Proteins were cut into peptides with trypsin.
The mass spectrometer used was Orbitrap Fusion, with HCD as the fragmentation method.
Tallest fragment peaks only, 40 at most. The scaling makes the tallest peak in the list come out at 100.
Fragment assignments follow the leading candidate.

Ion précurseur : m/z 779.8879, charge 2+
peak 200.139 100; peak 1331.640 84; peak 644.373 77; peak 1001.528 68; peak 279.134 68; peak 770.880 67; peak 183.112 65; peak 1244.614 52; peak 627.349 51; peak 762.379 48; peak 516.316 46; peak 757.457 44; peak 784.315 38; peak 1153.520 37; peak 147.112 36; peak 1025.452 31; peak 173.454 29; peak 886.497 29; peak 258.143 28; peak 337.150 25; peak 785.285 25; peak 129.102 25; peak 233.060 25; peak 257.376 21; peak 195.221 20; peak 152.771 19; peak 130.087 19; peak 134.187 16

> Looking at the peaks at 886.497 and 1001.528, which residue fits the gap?
Difference 115.031, in line with aspartate (D) (residue mass 115.027).

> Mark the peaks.
y1-H2O: 129.102
y1-NH3: 130.087
y1: 147.112
a2: 200.139
y2-NH3: 258.143
y4: 516.316
y5-NH3: 627.349
y5: 644.373
y6: 757.457
parent-H2O^2: 770.880
b8-H2O: 784.315
b8-NH3: 785.285
y7: 886.497
y8: 1001.528
b10-H2O: 1025.452
b11-H2O: 1153.520
y11: 1244.614
y12: 1331.640

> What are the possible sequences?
{"QVSGGEDEIQQLQK": "99%"}

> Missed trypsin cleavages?
It has none.